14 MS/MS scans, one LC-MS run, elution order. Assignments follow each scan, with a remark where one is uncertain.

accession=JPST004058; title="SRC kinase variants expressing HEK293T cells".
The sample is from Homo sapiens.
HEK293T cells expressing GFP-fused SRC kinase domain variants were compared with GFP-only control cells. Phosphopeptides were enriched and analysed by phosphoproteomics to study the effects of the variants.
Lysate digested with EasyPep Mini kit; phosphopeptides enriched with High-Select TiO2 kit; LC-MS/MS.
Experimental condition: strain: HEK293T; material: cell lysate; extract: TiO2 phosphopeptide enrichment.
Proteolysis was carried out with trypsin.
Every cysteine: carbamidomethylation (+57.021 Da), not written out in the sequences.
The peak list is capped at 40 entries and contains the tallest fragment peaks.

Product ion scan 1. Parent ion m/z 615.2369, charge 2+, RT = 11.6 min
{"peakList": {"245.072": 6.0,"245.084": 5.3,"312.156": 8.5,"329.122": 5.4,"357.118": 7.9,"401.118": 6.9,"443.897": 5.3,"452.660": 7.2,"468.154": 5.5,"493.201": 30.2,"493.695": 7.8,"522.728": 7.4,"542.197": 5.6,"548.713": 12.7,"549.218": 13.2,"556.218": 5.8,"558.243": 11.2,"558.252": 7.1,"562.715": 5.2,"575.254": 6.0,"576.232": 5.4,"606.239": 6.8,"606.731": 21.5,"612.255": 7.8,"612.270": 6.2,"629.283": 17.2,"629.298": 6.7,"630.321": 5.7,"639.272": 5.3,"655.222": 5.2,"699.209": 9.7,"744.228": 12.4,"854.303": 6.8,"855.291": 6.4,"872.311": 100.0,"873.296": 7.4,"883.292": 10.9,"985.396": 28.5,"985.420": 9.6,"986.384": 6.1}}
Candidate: DEIY[+79.9663]ANCHK (prob. 0.99)
Explained peaks:
ion	m/z
y6	872.311
y7^2	493.201
y7	985.396
y5	629.283
y8-H2O^2 isotope	549.218
y8-H2O^2	548.713
y4	558.243
IY[+79.9663] internal	357.118
y5-NH3	612.255
y6-NH3	855.291
IY[+79.9663]AN internal	542.197

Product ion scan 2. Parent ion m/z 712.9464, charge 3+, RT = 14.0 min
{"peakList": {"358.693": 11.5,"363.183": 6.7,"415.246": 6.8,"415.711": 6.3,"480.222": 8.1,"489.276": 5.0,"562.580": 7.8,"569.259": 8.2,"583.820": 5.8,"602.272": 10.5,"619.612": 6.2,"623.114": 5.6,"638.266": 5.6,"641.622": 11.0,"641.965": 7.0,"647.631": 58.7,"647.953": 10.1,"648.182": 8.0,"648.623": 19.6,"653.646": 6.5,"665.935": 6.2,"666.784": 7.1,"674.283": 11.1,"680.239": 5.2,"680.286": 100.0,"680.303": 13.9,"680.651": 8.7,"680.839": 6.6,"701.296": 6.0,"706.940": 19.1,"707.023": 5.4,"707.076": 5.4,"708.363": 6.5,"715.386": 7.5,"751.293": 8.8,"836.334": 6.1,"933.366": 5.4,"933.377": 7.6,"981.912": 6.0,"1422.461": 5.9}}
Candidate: AS[+79.9663]VRGSS[+79.9663]EEDEDARTPDR (prob. 0.50) / ASVRGS[+79.9663]S[+79.9663]EEDEDARTPDR (prob. 0.40)
Same sequence; the site is what is uncertain.
Explained peaks for the leading candidate:
ion	m/z
p-H3PO4^3	680.286
p-H2O^3	706.940
y10^2	602.272
y8^2	480.222
y6	715.386
y11^2	666.784
y7^2	415.711
b8-H3PO4	836.334
y12-H3PO4^2	701.296
b12	1422.461
b6	638.266

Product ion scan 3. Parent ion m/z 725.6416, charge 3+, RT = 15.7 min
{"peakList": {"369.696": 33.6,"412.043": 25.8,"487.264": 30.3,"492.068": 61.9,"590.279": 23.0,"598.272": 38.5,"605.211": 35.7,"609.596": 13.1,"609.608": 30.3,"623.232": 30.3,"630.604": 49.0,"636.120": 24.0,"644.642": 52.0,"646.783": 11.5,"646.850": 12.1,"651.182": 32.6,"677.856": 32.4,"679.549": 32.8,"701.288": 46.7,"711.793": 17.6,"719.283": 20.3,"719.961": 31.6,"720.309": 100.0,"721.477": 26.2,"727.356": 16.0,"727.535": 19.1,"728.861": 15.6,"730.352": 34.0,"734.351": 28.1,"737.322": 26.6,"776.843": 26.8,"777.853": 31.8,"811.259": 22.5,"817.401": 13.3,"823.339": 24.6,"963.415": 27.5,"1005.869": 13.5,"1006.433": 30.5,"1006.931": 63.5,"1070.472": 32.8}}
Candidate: YSDEQLNSGRQS[+79.9663]PSQNER (prob. 0.55)
Explained peaks:
ion	m/z
y12^2	720.309
y17^2 isotope	1006.931
y6	730.352
y17^2	1006.433
b5	623.232
y12-NH3^2	711.793

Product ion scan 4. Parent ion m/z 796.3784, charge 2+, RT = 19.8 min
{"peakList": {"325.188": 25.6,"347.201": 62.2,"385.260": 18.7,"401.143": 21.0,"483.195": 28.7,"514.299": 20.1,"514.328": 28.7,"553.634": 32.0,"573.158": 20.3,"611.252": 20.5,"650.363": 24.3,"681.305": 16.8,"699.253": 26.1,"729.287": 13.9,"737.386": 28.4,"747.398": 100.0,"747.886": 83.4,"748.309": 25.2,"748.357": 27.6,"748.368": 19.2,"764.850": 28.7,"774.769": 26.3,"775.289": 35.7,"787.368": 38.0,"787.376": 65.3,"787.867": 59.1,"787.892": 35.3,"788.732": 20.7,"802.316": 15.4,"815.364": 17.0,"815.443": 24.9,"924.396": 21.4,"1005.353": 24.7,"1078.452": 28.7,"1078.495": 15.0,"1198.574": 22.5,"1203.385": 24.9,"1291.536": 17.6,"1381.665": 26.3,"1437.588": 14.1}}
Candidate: LPNSKQS[+79.9663]QDEPLR (prob. 0.85) / LPNS[+79.9663]KQSQDEPLR (prob. 0.05)
Same sequence; the site is what is uncertain.
Explained peaks for the leading candidate:
ion	m/z
p-H3PO4^2	747.398
p-NH3^2	787.867
p-H2O^2	787.368
b9	1078.452
b7-H3PO4	737.386
b3	325.188
b6-H2O	650.363
y7	924.396
y4	514.299
y3	385.260

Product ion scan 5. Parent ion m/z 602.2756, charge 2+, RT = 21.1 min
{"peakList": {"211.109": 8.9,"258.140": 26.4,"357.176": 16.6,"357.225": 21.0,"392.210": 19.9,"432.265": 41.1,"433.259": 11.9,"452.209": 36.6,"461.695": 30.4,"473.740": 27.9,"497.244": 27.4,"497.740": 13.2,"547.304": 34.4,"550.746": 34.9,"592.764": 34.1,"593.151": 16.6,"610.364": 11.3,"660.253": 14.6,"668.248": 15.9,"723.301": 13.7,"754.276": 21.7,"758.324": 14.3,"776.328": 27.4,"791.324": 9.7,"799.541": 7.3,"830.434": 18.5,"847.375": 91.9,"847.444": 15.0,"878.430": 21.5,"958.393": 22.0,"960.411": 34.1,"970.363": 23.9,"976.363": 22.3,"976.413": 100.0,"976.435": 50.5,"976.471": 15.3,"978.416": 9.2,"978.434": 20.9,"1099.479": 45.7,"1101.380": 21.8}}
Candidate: NLEATY[+79.9663]GTVR (prob. 0.55) / NLEAT[+79.9663]YGTVR (prob. 0.30)
Same sequence; the site is what is uncertain.
Explained peaks for the leading candidate:
ion	m/z
y8	976.413
y7	847.375
y4	432.265
y6	776.328
y8-H2O	958.393
b6-H2O	754.276
y3-H2O	357.225
b3	357.176
y6-H2O	758.324
b2-NH3	211.109

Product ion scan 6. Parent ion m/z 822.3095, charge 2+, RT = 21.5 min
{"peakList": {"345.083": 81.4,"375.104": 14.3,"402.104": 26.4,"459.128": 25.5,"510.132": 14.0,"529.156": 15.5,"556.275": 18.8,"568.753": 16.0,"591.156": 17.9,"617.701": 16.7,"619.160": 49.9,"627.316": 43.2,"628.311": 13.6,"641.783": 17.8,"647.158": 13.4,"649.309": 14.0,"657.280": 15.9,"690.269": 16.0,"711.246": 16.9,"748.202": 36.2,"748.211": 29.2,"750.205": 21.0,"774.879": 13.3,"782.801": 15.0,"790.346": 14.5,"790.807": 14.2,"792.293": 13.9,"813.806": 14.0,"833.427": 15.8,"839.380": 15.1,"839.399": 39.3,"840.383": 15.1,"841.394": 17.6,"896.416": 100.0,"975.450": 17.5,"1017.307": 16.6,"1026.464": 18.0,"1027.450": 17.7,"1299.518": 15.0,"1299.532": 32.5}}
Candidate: TY[+79.9663]GGCEGPDAM[+15.9949]YVK (prob. 0.99)
Explained peaks:
ion	m/z
y8	896.416
b2	345.083
b5	619.160
y5	627.316
y7	839.399
b6	748.202
y12	1299.532
b3	402.104
b4	459.128
y4	556.275
b9	1017.307
p-NH3^2	813.806

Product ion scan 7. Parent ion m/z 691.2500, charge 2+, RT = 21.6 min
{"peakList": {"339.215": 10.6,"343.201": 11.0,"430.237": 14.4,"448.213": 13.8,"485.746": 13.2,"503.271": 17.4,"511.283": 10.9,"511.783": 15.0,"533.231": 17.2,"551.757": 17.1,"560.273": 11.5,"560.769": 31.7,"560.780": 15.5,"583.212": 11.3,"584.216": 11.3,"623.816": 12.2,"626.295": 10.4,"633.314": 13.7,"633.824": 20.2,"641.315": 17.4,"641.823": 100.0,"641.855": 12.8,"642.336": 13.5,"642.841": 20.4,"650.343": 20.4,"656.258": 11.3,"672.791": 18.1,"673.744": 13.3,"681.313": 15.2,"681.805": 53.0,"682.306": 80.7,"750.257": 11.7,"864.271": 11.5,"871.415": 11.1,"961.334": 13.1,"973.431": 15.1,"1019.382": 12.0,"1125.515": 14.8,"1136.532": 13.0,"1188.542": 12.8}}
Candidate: TDFGPDDDTY[+79.9663]R (prob. 0.80) / TDFGPDDDT[+79.9663]YR (prob. 0.10)
Same sequence; the site is what is uncertain.
Explained peaks for the leading candidate:
ion	m/z
y7	961.334
y6	864.271
y9^2	583.212

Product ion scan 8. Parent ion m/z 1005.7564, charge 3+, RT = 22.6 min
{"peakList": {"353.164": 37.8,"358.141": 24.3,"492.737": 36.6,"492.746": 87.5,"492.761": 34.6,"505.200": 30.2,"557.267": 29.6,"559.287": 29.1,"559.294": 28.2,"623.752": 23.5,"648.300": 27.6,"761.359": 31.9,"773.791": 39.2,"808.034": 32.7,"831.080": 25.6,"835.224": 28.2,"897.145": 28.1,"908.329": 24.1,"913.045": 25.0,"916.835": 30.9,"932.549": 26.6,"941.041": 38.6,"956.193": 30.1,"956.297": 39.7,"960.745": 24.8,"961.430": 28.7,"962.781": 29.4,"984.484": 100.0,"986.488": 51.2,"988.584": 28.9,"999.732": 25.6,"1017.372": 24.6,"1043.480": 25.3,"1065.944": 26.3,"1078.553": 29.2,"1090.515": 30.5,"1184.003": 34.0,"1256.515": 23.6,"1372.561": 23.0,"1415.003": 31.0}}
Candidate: [+42.0106]-MTTESGSDSES[+79.9663]KPDQEAEPQEAAGAQGR (prob. 0.20) / [+42.0106]-MTTESGSDS[+79.9663]ESKPDQEAEPQEAAGAQGR (prob. 0.15) / [+42.0106]-MTTESGS[+79.9663]DSESKPDQEAEPQEAAGAQGR (prob. 0.15)
Same sequence; the site is what is uncertain.
Explained peaks for the leading candidate:
ion	m/z
y10	984.484
y10^2	492.746
b4	505.200
y11^2	557.267
y6	559.294
y13-H2O^2	648.300
p-H2O^3	999.732
b3-H2O	358.141

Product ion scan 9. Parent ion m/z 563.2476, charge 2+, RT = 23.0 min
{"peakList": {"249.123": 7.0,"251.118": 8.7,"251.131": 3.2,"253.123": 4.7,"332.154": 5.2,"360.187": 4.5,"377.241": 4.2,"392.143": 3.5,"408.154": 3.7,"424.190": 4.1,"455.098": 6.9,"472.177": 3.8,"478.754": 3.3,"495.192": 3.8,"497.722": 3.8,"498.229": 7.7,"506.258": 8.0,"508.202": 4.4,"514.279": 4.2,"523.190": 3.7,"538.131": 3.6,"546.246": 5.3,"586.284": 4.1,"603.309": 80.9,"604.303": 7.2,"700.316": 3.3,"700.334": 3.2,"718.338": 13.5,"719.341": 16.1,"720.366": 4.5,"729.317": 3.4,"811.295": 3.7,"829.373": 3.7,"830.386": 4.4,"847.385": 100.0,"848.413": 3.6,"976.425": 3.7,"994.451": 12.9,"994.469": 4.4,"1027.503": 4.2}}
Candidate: MFEDPETTR (prob. 0.99)
Explained peaks:
ion	m/z
y7	847.385
y5	603.309
y6	718.338
y8	994.451
a2	251.118
y4	506.258
y3-NH3	360.187
y5-NH3	586.284
y7^2	424.190
a4	495.192
y8^2	497.722
y7-H2O	829.373
b3	408.154
b4	523.190
y8-H2O	976.425
FED internal	392.143
y6-H2O	700.334

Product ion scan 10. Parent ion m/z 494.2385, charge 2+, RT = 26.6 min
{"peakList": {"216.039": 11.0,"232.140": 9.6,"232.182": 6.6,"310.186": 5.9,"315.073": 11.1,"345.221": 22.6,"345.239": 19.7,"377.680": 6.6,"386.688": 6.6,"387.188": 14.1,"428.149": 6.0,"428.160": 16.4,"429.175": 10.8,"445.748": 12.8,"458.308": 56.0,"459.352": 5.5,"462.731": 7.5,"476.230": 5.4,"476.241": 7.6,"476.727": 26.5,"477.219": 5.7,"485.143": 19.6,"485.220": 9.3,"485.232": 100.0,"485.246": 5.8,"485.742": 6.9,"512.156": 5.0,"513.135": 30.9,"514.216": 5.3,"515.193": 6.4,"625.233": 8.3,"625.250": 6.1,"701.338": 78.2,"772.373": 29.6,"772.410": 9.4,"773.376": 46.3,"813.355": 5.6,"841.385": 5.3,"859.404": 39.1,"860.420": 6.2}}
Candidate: QSAY[+79.9663]LLGR (prob. 0.99)
Explained peaks:
ion	m/z
p-H2O^2	485.232
y5	701.338
y4	458.308
y7	859.404
b4-NH3	513.135
y6	772.373
y3	345.221
AY[+79.9663]L internal	428.160
AY[+79.9663] internal	315.073
y2	232.140
b5-H2O	625.233
y6^2	386.688
SAY[+79.9663]L internal	515.193
b7	813.355
y7-H2O	841.385
b4-H2O	512.156

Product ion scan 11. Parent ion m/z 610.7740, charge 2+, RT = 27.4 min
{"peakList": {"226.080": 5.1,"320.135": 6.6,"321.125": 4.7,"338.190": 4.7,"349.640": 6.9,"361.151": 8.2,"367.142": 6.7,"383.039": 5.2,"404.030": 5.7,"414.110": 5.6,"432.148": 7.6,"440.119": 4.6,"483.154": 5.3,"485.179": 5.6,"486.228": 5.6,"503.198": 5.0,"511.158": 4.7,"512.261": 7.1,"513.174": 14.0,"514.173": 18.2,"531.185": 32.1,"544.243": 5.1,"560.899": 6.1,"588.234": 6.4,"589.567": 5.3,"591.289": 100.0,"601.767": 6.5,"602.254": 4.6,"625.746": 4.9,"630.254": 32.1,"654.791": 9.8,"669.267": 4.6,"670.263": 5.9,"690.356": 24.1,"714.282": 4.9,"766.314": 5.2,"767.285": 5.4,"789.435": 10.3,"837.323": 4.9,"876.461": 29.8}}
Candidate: TY[+79.9663]SVVPMTSR (prob. 0.90)
Explained peaks:
ion	m/z
y5	591.289
b4	531.185
b5	630.254
y8	876.461
y6	690.356
b4-H2O	513.174
y7	789.435
p-H2O^2	601.767
b3-H2O	414.110
p-NH3^2	602.254

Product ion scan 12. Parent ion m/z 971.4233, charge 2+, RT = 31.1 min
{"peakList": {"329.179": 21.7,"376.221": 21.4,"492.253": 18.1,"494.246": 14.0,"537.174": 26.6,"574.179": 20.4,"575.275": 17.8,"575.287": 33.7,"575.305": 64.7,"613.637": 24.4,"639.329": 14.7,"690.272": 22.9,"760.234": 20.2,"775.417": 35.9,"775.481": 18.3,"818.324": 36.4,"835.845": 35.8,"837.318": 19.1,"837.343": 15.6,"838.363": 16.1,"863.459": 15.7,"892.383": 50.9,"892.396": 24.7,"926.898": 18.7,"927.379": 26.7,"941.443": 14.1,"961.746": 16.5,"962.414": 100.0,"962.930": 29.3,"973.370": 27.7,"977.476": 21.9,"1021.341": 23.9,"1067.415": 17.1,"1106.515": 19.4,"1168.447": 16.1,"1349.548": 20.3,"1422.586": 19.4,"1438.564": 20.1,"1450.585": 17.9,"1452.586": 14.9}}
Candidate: ASIGYTY[+79.9663]EDSTVAEVEK (prob. 0.99)
Explained peaks:
ion	m/z
p-H2O^2	962.414
y5	575.305
y15^2	892.383
b7-H2O	818.324
y7	775.417
y14^2	835.845
b6-H2O	575.287
y16-NH3^2	927.379
y9	977.476
b4	329.179
y11	1349.548
b13	1438.564
y10	1106.515
y16-H2O^2	926.898
b5	492.253
y12	1450.585

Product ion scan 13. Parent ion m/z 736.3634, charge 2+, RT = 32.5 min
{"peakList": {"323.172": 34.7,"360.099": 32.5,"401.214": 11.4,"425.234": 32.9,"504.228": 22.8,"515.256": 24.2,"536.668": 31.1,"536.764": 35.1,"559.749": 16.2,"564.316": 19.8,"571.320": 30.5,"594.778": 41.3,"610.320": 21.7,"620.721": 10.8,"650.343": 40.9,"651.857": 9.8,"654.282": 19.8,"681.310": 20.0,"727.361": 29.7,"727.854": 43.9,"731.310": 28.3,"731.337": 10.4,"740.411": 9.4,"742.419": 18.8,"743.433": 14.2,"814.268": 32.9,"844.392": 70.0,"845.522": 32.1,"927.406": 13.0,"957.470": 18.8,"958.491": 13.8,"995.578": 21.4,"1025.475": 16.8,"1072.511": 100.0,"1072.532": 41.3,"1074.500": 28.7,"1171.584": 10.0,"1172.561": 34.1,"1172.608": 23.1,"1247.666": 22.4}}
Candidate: GDKVDILY[+79.9663]NNIK (prob. 0.99)
Explained peaks:
ion	m/z
y8	1072.511
y6	844.392
p-NH3^2	727.854
y10^2	650.343
y8^2	536.764
p-H2O^2	727.361
y5	731.310
b5	515.256
b6-H2O	610.320
y7	957.470
y9	1171.584

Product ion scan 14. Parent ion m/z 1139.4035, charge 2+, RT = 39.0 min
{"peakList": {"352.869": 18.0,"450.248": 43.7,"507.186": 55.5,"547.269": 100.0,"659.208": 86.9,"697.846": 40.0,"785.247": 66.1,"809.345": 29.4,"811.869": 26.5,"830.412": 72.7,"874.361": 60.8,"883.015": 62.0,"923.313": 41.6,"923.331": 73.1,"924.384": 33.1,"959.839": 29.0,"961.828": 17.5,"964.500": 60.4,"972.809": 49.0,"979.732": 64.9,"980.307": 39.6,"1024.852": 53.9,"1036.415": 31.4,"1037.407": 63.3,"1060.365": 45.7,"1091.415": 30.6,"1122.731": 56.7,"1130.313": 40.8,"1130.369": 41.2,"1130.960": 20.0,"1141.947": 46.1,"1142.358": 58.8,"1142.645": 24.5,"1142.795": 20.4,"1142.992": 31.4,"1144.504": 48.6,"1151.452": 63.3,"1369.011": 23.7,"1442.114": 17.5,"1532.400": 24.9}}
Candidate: SAAEM[+15.9949]YGS[+79.9663]SFDLDY[+79.9663]DFQR (prob. 0.35) / SAAEM[+15.9949]Y[+79.9663]GSSFDLDY[+79.9663]DFQR (prob. 0.25) / SAAEM[+15.9949]YGSS[+79.9663]FDLDY[+79.9663]DFQR (prob. 0.25)
Same sequence; the site is what is uncertain.
Explained peaks for the leading candidate:
ion	m/z
y4-H2O	547.269
y6	923.331
y8	1151.452
y15^2	1024.852
y16^2	1060.365
y3	450.248
b9	980.307
y7	1036.415